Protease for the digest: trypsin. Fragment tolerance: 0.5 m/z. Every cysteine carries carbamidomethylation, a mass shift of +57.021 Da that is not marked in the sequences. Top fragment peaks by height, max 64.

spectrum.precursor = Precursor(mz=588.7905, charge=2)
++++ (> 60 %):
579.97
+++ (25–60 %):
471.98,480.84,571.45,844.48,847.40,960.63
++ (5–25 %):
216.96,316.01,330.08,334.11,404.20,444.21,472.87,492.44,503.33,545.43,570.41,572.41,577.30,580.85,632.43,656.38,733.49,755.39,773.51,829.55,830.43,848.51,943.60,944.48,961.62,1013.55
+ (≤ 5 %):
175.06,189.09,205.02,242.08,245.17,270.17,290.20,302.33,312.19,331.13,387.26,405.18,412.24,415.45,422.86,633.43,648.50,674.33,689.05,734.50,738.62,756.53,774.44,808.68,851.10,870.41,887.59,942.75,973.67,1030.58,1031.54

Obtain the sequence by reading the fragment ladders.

The 2+ precursor at m/z 588.7905 corresponds to a neutral mass of 1175.566 Da.

y ladder, read from the C-terminal end, beginning with water plus a proton (19.018):
y2 290.20: +271.18 = a gap, perhaps D + R
y3 404.20: +114.00 = N
y4 503.33: +99.13 = V
y5 632.43: +129.10 = E
y6 733.49: +101.06 = T
y7 847.40: +113.91 = N
y8 960.63: +113.23 = L/I
From: last y ion; to: whole peptide (MH+); difference: 215.94 = a gap, perhaps D + T, or E + S

b-ion series, N-terminus onward, starting at 1.007 (a proton):
b2 216.96: +215.95 = a gap, perhaps D + T, or E + S
b3 330.08: +113.12 = L/I
b4 444.21: +114.13 = N
b6 674.33: +230.12 = a gap, perhaps D + D, or E + T, or M + V
b7 773.51: +99.18 = V
b9 1030.58: +257.07 = a gap, perhaps A + W, or C(+57.02) + P, or E + K/Q, or R + T
Subtract the last b ion from the whole peptide (MH+, less water): 127.98 = K/Q

b 1030.58 plus y 290.20 differs from the neutral mass plus two protons by 143.20 = a gap, left open

What the steps support is [215.95]LNTEVN[143.20](K/Q); they leave the rest open. L is written for L/I.

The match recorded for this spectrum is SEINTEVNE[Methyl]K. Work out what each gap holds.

215.95: SE, 216.075 by calculation
143.20: E[Methyl], 143.058 by calculation
Total: 1175.567 Da calculated, 1175.566 Da from the precursor.

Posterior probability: 0.90
Annotation: 189.09 = a2; 216.96 = b2; 290.20 = y2; 302.33 = a3; 312.19 = b3-H2O; 330.08 = b3; 387.26 = y3-NH3; 404.20 = y3; 405.18 = y3 iso1; 444.21 = b4; 471.98 = y8-H2O++; 480.84 = y8++; 503.33 = y4; 579.97 = prec-H2O++; 632.43 = y5; 633.43 = y5 iso1; 656.38 = b6-H2O; 674.33 = b6; 733.49 = y6; 734.50 = y6 iso1; 755.39 = b7-H2O; 773.51 = b7; 774.44 = b7 iso1; 829.55 = y7-H2O; 830.43 = y7-NH3; 847.40 = y7; 848.51 = y7 iso1; 943.60 = y8-NH3; 944.48 = y8-NH3 iso1; 960.63 = y8; 961.62 = y8 iso1; 1013.55 = b9-NH3; 1030.58 = b9